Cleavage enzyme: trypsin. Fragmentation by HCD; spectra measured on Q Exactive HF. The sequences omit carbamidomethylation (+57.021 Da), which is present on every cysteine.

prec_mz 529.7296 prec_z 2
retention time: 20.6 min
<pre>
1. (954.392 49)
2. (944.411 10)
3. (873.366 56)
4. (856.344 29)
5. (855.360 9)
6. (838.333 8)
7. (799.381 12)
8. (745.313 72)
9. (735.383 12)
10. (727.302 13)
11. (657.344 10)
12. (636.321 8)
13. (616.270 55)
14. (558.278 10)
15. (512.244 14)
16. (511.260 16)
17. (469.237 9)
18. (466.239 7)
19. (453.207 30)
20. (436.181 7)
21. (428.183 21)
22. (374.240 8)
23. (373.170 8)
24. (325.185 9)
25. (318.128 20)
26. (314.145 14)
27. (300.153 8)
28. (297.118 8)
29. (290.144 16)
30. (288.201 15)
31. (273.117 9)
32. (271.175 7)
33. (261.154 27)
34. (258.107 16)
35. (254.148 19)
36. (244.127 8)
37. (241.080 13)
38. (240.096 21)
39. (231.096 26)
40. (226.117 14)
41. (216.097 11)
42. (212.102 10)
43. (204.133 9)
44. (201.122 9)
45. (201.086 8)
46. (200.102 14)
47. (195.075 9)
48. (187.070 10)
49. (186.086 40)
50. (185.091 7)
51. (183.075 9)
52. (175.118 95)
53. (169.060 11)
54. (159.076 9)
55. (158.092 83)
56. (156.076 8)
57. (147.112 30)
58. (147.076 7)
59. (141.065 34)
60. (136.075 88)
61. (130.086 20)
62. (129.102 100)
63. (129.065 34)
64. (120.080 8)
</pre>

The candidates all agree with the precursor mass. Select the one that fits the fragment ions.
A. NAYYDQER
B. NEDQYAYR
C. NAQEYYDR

Option C: NAQEYYDR. Matched b and y fragment ions: 4 for A, 2 for B and 9 for C.

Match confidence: very high
Fragment matches: 175.118: y1; 290.144: y2; 453.207: y3; 616.270: y4; 745.313: y5; 873.366: y6; 944.411: y7; 186.086: b2; 314.145: b3; 273.117: y2-NH3; 436.181: y3-NH3; 727.302: y5-H2O; 855.360: y6-H2O; 856.344: y6-NH3; 428.183: y6-H2O++; 169.060: b2-NH3; 297.118: b3-NH3; 158.092: a2; 200.102: internal AQ; 240.096: internal QE-H2O; 258.107: internal QE; 136.075: imm(Y)